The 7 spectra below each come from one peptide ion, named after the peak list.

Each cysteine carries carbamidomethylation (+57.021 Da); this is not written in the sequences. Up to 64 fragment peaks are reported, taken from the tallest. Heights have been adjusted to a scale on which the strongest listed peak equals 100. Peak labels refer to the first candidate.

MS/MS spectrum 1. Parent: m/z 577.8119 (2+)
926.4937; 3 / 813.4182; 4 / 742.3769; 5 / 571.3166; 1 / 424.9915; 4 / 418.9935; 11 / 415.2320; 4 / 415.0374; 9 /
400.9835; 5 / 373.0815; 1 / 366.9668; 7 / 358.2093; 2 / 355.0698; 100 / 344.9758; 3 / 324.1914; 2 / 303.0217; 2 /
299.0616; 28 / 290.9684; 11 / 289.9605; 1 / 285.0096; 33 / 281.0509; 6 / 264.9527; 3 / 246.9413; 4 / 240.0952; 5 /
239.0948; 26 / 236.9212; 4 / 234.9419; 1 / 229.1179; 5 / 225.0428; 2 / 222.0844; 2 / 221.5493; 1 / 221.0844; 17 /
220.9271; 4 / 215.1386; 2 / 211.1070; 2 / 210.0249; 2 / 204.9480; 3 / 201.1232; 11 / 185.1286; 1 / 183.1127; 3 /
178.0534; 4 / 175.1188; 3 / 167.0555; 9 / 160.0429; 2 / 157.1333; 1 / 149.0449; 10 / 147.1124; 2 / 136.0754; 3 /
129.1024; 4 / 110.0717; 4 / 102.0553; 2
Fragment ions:
y1 +K	147.1124
y3 +PN	358.2093
y4 +G	415.2320
y6 +GV	571.3166
y8 +GN	742.3769
y9 +A	813.4182
y10 +L	926.4937
b2 +EV	229.1179
y1-H2O	129.1024
b2-H2O	211.1070
b3-H2O	324.1914
a1	102.0553
a2	201.1232
Sequences that fit:
1. EVLAGNGVGPNK (0.90)
Backbone bonds with an ion: 7 of 11
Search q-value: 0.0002

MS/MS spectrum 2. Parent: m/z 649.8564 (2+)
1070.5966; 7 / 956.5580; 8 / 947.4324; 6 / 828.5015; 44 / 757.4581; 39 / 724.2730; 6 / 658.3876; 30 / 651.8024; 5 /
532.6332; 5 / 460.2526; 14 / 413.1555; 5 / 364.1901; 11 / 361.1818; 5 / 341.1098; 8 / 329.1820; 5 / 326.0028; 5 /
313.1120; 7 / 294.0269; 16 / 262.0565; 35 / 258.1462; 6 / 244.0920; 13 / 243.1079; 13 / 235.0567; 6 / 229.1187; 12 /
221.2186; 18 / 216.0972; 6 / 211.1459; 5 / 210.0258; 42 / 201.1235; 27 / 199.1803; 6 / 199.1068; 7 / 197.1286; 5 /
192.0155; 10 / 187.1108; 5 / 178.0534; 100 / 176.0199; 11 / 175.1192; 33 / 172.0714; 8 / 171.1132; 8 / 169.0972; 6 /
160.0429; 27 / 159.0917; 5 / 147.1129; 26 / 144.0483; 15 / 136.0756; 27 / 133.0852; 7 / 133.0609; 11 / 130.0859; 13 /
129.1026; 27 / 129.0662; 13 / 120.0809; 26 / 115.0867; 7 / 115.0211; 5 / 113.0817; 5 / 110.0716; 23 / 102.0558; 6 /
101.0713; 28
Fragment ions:
y1 +R	175.1192
y6	658.3876
y7 +V	757.4581
y8 +A	828.5015
y10 +GA	956.5580
y11 +N	1070.5966
b2 +LD	229.1187
a2	201.1235
int NGA	243.1079
immonium E	102.0558
Sequences that fit:
1. LDNGAAVAIVAER (0.99)
Backbone bonds with an ion: 6 of 12
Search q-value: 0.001

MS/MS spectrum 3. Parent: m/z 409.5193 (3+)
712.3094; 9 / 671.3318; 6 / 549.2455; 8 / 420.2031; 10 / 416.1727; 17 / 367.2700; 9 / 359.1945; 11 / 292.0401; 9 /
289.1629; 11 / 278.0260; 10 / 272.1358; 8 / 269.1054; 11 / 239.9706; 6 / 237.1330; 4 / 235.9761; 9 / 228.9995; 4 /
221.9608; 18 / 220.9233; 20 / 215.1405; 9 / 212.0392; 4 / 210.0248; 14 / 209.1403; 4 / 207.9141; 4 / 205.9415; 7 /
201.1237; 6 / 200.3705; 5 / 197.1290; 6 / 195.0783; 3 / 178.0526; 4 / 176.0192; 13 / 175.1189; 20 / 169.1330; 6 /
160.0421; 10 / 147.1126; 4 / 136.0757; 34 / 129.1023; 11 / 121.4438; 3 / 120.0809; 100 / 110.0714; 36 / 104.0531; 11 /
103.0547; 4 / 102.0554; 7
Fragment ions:
y1 +R	175.1189
y2 +N	289.1629
y3 +M	420.2031
y4 +E	549.2455
y5 +Y	712.3094
b3 +FMH	416.1727
y2-NH3	272.1358
int HV-CO	209.1403
int HV	237.1330
int MH	269.1054
immonium E	102.0554
immonium M	104.0531
immonium H	110.0714
immonium F	120.0809
immonium Y	136.0757
Sequences that fit:
1. FMHVYEMNR (0.99)
Backbone bonds with an ion: 6 of 8
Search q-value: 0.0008

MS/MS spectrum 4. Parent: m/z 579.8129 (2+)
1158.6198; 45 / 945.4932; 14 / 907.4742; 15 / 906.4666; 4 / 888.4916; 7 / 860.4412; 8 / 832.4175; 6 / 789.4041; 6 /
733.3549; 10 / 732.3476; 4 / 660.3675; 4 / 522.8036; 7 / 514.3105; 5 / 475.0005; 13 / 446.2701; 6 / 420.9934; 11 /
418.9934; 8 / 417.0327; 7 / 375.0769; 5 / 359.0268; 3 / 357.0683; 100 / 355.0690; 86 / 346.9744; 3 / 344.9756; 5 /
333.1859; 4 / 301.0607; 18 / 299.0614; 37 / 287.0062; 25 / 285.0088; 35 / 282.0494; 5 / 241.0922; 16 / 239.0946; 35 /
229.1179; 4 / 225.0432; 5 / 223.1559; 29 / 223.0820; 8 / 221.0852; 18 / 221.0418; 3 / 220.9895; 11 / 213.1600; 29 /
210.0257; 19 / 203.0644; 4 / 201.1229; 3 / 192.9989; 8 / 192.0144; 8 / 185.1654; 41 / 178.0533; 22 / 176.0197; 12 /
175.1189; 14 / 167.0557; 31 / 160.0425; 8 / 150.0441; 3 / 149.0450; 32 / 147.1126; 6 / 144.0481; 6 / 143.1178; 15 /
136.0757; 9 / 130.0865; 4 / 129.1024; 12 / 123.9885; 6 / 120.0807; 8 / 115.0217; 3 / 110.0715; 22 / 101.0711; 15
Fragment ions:
y1 +R	175.1189
y3 +AS	333.1859
y4 +I	446.2701
y6 +DV	660.3675
y7 +E	789.4041
y8 +A	860.4412
a2	143.1178
immonium Q	101.0711
Sequences that fit:
1. GLQAEDVIASR (0.90)
Backbone bonds with an ion: 6 of 10
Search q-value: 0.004

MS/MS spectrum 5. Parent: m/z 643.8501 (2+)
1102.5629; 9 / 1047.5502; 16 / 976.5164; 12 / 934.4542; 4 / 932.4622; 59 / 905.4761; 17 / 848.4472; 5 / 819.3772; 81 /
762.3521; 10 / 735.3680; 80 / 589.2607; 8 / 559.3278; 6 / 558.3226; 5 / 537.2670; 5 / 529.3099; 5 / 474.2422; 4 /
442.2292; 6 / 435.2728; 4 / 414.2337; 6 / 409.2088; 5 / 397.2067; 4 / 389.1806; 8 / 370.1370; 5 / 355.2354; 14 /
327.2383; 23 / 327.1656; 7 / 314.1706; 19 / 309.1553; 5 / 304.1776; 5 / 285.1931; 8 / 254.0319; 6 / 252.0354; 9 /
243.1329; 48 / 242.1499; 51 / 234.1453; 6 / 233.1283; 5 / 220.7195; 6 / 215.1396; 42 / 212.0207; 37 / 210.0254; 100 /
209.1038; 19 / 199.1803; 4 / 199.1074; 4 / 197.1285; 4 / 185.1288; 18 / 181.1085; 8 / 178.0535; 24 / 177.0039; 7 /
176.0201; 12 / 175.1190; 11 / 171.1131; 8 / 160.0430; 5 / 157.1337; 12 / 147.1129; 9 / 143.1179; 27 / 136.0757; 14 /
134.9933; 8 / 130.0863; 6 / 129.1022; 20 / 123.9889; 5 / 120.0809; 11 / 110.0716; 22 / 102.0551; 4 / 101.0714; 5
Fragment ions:
y1 +R	175.1190
y7	762.3521
y8 +G	819.3772
y9 +L	932.4622
y11 +GI	1102.5629
b2 +LA	185.1288
b3 +G	242.1499
b4 +I	355.2354
a2	157.1337
a4	327.2383
immonium E	102.0551
Sequences that fit:
1. LAGILGGCAEVAR (0.99)
Backbone bonds with an ion: 6 of 12
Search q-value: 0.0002

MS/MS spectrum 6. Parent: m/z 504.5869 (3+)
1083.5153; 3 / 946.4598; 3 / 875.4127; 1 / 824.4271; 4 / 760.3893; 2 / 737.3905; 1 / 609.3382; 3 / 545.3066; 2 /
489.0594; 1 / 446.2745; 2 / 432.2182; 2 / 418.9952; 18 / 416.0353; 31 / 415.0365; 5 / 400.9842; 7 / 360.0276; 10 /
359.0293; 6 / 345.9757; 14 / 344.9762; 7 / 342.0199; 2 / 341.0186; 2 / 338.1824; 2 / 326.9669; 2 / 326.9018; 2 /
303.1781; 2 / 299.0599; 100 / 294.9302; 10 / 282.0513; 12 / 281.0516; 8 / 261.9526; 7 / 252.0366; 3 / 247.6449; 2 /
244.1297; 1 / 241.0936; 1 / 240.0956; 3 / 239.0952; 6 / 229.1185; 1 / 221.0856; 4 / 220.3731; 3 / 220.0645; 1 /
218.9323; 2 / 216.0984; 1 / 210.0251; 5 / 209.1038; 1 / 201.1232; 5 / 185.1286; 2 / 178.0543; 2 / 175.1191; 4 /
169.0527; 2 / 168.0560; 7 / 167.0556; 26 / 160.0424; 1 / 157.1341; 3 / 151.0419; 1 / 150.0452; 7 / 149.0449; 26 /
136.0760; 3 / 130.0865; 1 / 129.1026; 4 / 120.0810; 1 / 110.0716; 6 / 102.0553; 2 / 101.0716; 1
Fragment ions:
y1 +R	175.1191
y2 +Q	303.1781
y3 +E	432.2182
y4 +I	545.3066
y6 +SQ	760.3893
y7 +D	875.4127
y8 +A	946.4598
y9 +H	1083.5153
b2 +VE	229.1185
a2	201.1232
immonium Q	101.0716
immonium E	102.0553
immonium H	110.0716
Sequences that fit:
1. VESLHADSQIEQR (0.90)
Backbone bonds with an ion: 9 of 12
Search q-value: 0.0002

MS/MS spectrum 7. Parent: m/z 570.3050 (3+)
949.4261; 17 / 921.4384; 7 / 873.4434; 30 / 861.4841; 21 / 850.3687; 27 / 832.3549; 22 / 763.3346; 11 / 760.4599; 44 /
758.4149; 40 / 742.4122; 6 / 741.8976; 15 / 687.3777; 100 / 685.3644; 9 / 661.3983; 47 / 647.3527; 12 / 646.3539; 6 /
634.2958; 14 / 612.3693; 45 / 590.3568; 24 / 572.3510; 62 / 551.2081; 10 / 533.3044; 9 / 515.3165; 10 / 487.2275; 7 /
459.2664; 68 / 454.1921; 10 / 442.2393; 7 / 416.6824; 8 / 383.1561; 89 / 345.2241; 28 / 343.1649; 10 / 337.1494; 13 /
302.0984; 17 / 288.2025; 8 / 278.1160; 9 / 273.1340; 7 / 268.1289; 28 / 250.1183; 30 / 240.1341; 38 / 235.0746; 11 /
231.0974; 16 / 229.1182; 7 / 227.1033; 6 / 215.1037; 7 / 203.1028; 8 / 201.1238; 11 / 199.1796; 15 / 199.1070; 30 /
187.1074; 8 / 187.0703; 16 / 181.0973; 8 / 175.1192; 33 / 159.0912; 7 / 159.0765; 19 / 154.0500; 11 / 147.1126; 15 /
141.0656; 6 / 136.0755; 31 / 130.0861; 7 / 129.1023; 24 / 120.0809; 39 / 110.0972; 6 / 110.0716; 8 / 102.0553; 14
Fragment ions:
y1 +K	147.1126
y5	590.3568
y6 +A	661.3983
y7 +V	760.4599
b5	487.2275
b6 +F	634.2958
b7 +E	763.3346
b8 +S	850.3687
b9 +V	949.4261
y1-H2O	129.1023
y1-NH3	130.0861
y5-H2O	572.3510
y12-H2O++	646.3539
b8-H2O	832.3549
b8-H2O++	416.6824
a9	921.4384
immonium E	102.0553
immonium F	120.0809
Sequences that fit:
1. RADGSFESVVASSLRK (0.99)
Backbone bonds with an ion: 8 of 15
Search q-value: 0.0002

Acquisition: Protein cleavage by trypsin. Instrument = Orbitrap Fusion. Processing: isotope clusters collapsed and converted to charge 1; other peaks left as measured.